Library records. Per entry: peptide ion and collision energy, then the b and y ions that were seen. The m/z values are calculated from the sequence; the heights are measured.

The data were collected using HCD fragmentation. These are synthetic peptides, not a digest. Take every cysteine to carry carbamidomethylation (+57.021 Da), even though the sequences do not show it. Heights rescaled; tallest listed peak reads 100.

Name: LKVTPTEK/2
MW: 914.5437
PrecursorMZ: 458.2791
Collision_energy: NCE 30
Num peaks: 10
147.11 16 y1
242.19 22 b2
276.16 7 y2
341.25 11 b3
377.20 2 y3
401.74 30 y7²⁺
474.26 61 y4
575.30 39 y5
674.37 100 y6
802.47 14 y7

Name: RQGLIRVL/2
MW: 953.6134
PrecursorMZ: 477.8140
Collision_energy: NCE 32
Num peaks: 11
132.10 48 y1
231.17 14 y2
362.73 100 b6²⁺
387.27 5 y3
412.27 6 b7²⁺
455.27 46 b4
500.36 6 y4
568.36 33 b5
613.44 4 y5
670.46 34 y6
798.52 53 y7

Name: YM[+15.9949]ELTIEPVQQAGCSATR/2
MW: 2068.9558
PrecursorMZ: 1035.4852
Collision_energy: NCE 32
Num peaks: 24
175.12 4 y1
276.17 3 y2
311.11 30 b2
347.20 3 y3
434.24 3 y4
440.15 39 b3
553.23 11 b4
587.79 2 y11²⁺
594.27 3 y5
651.29 11 y6
652.31 2 y12²⁺
654.28 7 b5
722.33 11 y7
767.36 2 b6
850.38 10 y8
896.41 2 b7
978.44 11 y9
1077.51 3 y10
1174.56 100 y11
1303.61 48 y12
1416.69 20 y13
1517.74 22 y14
1630.82 4 y15
1759.86 4 y16

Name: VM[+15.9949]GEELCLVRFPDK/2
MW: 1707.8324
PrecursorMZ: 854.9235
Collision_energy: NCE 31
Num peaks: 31
147.11 21 y1
247.11 47 b2
262.14 7 y2
304.13 19 b3
359.19 65 y3
433.18 19 b4
506.26 37 y4
562.22 11 b5
574.32 4 y9²⁺
602.30 7 b10²⁺
638.84 10 y10²⁺
662.36 85 y5
675.30 11 b6
703.36 9 y11²⁺
724.36 3 b12²⁺
731.87 50 y12²⁺
761.43 43 y6
781.87 7 b13²⁺
805.39 59 y13²⁺
835.33 5 b7
874.51 39 y7
948.42 9 b8
1034.55 88 y8
1047.48 6 b9
1147.63 52 y9
1203.59 17 b10
1276.67 46 y10
1350.65 18 b11
1405.71 9 y11
1462.74 100 y12
1562.73 7 b13

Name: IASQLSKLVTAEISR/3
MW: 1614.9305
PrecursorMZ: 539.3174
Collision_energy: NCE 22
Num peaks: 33
175.12 1 y1
185.13 24 b2
262.15 4 y2
272.16 3 b3
288.16 4 y5²⁺
338.68 19 y6²⁺
364.72 3 b7²⁺
375.24 11 y3
388.22 4 y7²⁺
400.22 4 b4
421.26 19 b8²⁺
470.79 21 b9²⁺
504.28 25 y4
508.81 3 y9²⁺
513.30 6 b5
521.32 11 b10²⁺
552.32 15 y10²⁺
556.84 5 b11²⁺
575.31 24 y5
600.34 3 b6
608.87 18 y11²⁺
621.36 5 b12²⁺
672.90 9 y12²⁺
676.36 70 y6
677.90 1 b13²⁺
716.41 100 y13²⁺
728.43 8 b7
751.93 38 y14²⁺
775.43 6 y7
841.51 23 b8
888.51 2 y8
940.58 12 b9
1041.63 2 b10

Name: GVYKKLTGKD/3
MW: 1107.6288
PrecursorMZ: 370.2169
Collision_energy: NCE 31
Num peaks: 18
134.04 16 y1
157.10 28 b2
210.61 1 y4²⁺
262.14 21 y2
267.15 1 y5²⁺
319.16 31 y3
320.16 5 b3
395.25 34 y7²⁺
395.74 11 b7²⁺
420.21 54 y4
448.26 2 b4
476.78 100 y8²⁺
488.30 4 b9²⁺
526.31 2 y9²⁺
576.35 5 b5
661.39 68 y6
789.48 13 y7
790.48 6 b7

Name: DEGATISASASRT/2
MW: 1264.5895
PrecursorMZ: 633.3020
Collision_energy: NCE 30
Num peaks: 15
245.08 24 b2
276.17 2 y2
302.10 48 b3
363.20 5 y3
373.14 17 b4
434.24 7 y4
474.18 13 b5
521.27 21 y5
587.27 3 b6
592.30 24 y6
679.34 100 y7
792.42 39 y8
893.47 49 y9
964.51 5 y10
1021.53 17 y11

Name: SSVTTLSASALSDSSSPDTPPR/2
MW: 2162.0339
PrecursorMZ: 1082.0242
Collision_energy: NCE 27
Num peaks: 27
272.17 4 y2
274.14 5 b3
369.22 93 y3
375.19 7 b4
470.27 59 y4
476.24 7 b5
589.32 13 b6
676.35 5 b7
682.35 65 y6
747.39 9 b8
769.38 26 y7
834.42 7 b9
856.42 21 y8
905.46 4 b10
943.45 32 y9
1018.54 6 b11
1058.47 45 y10
1105.57 7 b12
1145.51 100 y11
1220.60 3 b13
1258.59 72 y12
1329.63 49 y13
1416.66 76 y14
1487.70 46 y15
1574.73 83 y16
1687.81 15 y17
1788.86 10 y18

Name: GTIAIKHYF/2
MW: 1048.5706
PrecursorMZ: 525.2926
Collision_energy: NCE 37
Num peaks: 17
159.08 25 b2
166.09 14 y1
272.16 16 b3
329.15 28 y2
343.20 27 b4
354.20 4 y5²⁺
389.72 14 y6²⁺
442.75 2 b8²⁺
446.26 9 y7²⁺
456.28 5 b5
466.21 100 y3
496.78 1 y8²⁺
594.30 29 y4
707.39 16 y5
721.44 3 b7
778.42 35 y6
891.51 5 y7

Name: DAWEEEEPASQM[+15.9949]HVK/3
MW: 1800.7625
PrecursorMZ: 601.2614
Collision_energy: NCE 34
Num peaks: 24
147.11 38 y1
187.07 26 b2
246.18 14 y2
329.67 1 y5²⁺
373.15 15 b3
373.19 6 y6²⁺
383.24 15 y3
408.71 4 y7²⁺
457.23 100 y8²⁺
502.19 6 b4
521.75 4 y9²⁺
530.28 11 y4
586.27 5 y10²⁺
631.24 2 b5
650.80 6 y11²⁺
658.33 7 y5
715.32 7 y12²⁺
745.37 32 y6
760.28 1 b6
808.36 3 y13²⁺
816.40 13 y7
913.46 62 y8
1042.50 6 y9
1171.54 2 y10